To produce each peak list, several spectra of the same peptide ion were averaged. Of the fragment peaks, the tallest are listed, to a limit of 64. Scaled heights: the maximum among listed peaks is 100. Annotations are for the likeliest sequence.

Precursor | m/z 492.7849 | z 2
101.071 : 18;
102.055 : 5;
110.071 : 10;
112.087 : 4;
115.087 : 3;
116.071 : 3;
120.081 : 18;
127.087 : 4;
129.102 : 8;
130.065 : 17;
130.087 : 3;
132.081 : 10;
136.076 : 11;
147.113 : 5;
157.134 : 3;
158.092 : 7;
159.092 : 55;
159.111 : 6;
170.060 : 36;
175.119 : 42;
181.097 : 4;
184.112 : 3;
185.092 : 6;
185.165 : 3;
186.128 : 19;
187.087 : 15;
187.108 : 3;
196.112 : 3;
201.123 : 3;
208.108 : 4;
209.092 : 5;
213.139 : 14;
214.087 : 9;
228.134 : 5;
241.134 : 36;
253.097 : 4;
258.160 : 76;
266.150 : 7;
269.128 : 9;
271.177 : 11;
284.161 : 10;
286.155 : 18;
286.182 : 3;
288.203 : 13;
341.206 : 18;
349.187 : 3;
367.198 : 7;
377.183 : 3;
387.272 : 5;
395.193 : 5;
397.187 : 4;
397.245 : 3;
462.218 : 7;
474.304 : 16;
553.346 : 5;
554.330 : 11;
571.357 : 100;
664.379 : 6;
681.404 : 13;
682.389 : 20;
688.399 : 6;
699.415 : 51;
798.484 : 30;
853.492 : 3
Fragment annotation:
175.119 → y1
288.203 → y2
387.272 → y3
474.304 → y4
571.357 → y5
286.182 → y5²⁺
699.415 → y6
798.484 → y7
286.155 → b2
158.092 → y1-NH3
271.177 → y2-NH3
553.346 → y5-H2O
554.330 → y5-NH3
681.404 → y6-H2O
682.389 → y6-NH3
341.206 → y6-H2O²⁺
397.187 → b3-NH3
258.160 → a2
159.111 → int(SV-CO)
185.092 → int(PS)
187.108 → int(SV)
228.134 → int(VQ)
266.150 → int(PSV-H2O)
284.161 → int(PSV)
397.245 → int(PSVI)
101.071 → immonium Q
112.087 → immonium R-NH3
159.092 → immonium W
Putative peptide: WVQPSVIR (prob. 99%)
Molecular formula: C46H73N13O11
Calculated mass: 983.5553 Da
Bond coverage: 7 of 7
Source protein: Antigen 43 (flu, P39180)
Residues: 958-965
Taxon: Escherichia coli

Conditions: This sample is of Escherichia coli origin. How were the ions fragmented? By HCD.